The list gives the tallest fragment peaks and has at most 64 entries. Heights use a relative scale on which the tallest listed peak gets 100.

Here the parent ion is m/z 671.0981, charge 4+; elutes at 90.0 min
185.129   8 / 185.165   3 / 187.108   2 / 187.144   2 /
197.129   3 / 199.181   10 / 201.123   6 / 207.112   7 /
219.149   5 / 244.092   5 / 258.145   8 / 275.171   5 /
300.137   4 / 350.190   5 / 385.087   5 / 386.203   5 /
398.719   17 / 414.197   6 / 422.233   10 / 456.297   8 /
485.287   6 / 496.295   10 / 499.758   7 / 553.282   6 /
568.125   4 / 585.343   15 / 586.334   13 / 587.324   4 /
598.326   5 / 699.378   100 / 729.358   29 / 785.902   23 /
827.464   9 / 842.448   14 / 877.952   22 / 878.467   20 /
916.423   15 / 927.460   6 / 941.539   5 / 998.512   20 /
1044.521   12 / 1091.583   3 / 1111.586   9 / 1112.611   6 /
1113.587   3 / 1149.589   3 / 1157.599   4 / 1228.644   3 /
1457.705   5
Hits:
  RLSVENPMALLGGDALKFSEMFQK [very strong]
Modifications: none
Calculated mass: 2680.3717 Da
Share of listed intensity explained: 73%
Backbone bonds with an ion: 15 of 23
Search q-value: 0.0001
From protein: Sal-like protein 3 (Sall3, Q62255)
Protein positions: 1195-1218
Precursor neutral mass: 2680.363 Da
Residues the ladder does not order: R1-V4, G12-D14, F18-E20, Q23-K24
What each peak is: [(275.171, "y2"), (422.233, "y3"), (553.282, "y4"), (916.423, "y7"), (1044.521, "y8"), (1157.599, "y9"), (1228.644, "y10"), (1457.705, "y13"), (729.358, "y13 2+"), (785.902, "y14 2+"), (842.448, "y15 2+"), (877.952, "y16 2+"), (456.297, "b4"), (585.343, "b5"), (699.378, "b6"), (350.190, "b6 2+"), (398.719, "b7 2+"), (927.460, "b8"), (998.512, "b9"), (499.758, "b9 2+"), (1111.586, "b10"), (258.145, "y2-NH3"), (185.129, "int(AL)"), (187.108, "int(SV)"), (201.123, "int(LS)"), (244.092, "int(EN)"), (300.137, "int(PMA)")]

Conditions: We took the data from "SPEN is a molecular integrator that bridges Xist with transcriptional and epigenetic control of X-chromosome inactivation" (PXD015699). The biological source of the sample is Mus musculus. Recorded for this sample: material: nuclear extract; extract: GFP-trap immunoprecipitate. Peptides were generated by digestion with trypsin. Setup: Q Exactive HF-X, HCD.